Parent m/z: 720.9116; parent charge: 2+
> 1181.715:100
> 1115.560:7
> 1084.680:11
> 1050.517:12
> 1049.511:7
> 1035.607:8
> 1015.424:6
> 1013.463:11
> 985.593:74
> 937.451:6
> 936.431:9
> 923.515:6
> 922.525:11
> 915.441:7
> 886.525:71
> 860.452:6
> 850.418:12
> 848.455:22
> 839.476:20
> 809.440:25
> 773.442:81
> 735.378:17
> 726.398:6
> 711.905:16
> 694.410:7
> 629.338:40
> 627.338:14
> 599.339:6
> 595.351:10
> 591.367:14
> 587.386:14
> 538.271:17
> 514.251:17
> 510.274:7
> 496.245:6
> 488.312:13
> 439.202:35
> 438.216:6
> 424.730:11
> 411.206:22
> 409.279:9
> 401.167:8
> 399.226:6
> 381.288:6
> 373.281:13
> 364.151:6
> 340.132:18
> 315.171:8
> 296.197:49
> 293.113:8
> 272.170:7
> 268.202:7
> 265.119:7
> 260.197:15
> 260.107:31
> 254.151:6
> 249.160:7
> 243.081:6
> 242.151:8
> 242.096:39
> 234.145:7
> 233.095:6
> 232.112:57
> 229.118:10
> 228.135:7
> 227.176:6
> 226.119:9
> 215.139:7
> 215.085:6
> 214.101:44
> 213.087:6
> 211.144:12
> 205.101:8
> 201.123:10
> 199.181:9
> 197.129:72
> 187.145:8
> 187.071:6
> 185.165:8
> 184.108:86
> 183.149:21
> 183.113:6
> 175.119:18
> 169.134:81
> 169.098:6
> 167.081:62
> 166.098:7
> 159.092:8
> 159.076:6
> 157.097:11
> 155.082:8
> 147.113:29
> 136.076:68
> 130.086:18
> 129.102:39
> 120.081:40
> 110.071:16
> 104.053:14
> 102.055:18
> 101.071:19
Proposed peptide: QMPVVLGEVDILK
Estimated confidence: secure, 99%
Mods: none | Theoretical neutral mass: 1439.8058 Da | Error: +2.0 ppm | Explained intensity: 42% | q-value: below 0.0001 | Precursor neutral mass: 1439.809 Da
Ion assignments: 147.113 [y1], 260.197 [y2], 373.281 [y3], 488.312 [y4], 773.442 [y7], 886.525 [y8], 985.593 [y9], 1181.715 [y11], 591.367 [y11++], 260.107 [b2], 129.102 [y1-H2O], 130.086 [y1-NH3], 242.096 [b2-H2O], 243.081 [b2-NH3], 340.132 [b3-NH3], 438.216 [b4-H2O], 439.202 [b4-NH3], 538.271 [b5-NH3], 101.071 [a1], 232.112 [a2], 711.905 [precursor-H2O++], 296.197 [int. PVV], 399.226 [int. VLGE], 401.167 [int. GEVD], 409.279 [int. PVVL], 102.055 [immonium E], 104.053 [immonium M]

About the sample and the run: Species: Maribacter sp. MAR_2009_72. Cells pelleted, bead-beating lysis, short SDS-PAGE run, in-gel trypsin digestion, C18 desalting; EASY-nLC 1200 with self-packed C18 column, 85 min gradient, Q Exactive HF data-dependent top 15 acquisition, label-free quantification. The sample: strain: MAR_2009_72 (DSM 29384); material: cells; medium: HaHa_100V with 0.3 g/L casamino acids; treatment: galactose; dose: 2 g/L; time: harvest at OD600 0.25. Proteins were cut into peptides with trypsin. The instrument was Q Exactive HF, and the fragmentation method was HCD.